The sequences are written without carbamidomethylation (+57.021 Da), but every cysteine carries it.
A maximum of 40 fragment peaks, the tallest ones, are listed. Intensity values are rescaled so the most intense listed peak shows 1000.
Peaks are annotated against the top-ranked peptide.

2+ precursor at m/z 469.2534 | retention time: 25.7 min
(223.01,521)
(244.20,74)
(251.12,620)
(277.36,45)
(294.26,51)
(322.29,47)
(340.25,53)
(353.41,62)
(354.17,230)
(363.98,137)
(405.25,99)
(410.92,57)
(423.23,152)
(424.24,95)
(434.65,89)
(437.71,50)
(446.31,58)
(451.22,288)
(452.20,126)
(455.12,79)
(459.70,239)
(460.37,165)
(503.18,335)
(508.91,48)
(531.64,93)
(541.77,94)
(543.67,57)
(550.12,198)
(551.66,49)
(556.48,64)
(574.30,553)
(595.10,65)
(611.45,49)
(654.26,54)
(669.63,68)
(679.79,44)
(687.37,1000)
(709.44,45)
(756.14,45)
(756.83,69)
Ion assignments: y4 446.31; y5 503.18; y6 574.30; y7 687.37; b2 251.12; a2 223.01; parent-18^2 460.37
Plausible peptides:
1) SYLAGLEGK, probability 98%
Mods: none
Chemical formula: C42H68N10O14
Calculated mass: 936.4916 Da
Mass error: +0.6 ppm
Matched intensity: 52%
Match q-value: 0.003
Protein match: Iron-containing alcohol dehydrogenase (FXB42_01820, A0A5D0WWM4)
Location: 20-28
Organism: Acetobacterium wieringae
Termini: one end was not made by the enzyme
Order not shown by the fragments: S1-Y2, L6-K9

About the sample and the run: The study covers Acetobacterium wieringae and Anaerotignum neopropionicum DSM 3847. Sample conditions: strain: Acetobacterium wieringae strain JM + Anaerotignum neopropionicum DSM 3847; material: cell pellet; treatment: carbon monoxide with 20 mM acetate; medium: basal medium with 1 mM formate, 0.1 g/L yeast extract, 20 mM acetate, CO/N2/CO2 (50:30:20) headspace; time: day 15; extract: SDS lysate, in-gel trypsin digest; fraction: gel slice 1. Digestion of the proteins employed trypsin. Data were collected with CID fragmentation on LTQ Orbitrap. MS2 resolution: low (0.5 m/z tolerance).